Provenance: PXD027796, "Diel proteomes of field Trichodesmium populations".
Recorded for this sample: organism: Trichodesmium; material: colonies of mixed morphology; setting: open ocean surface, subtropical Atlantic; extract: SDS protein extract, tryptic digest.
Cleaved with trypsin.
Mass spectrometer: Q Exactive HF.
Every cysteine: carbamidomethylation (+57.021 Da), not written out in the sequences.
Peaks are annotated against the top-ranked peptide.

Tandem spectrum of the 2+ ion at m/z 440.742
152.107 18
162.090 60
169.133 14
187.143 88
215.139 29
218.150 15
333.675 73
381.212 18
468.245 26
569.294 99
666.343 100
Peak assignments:
* 218.150 = y2 +AK
* 381.212 = y3 +Y
* 468.245 = y4 +S
* 569.294 = y5 +T
* 666.343 = y6 +P
* 333.675 = y6 2+
* 215.139 = b2 +LT
* 187.143 = a2
Likeliest peptide: LTPTSYAK (prob. 0.99)
Modifications: none
Chemical formula: C40H65N9O13
Calculated monoisotopic mass: 879.4702 Da
Matched intensity: 83%
Observed mass: 879.469 Da